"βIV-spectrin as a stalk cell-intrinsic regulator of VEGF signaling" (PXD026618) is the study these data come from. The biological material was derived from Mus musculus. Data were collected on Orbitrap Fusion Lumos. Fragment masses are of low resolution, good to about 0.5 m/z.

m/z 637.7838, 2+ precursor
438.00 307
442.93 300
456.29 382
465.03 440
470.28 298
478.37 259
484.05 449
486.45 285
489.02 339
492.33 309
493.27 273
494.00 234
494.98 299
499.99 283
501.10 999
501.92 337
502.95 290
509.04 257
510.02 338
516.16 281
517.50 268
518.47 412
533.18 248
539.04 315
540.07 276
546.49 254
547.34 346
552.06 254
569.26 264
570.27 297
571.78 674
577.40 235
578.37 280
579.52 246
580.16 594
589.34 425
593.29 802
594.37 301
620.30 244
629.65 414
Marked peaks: no assignments
Sequence: unassigned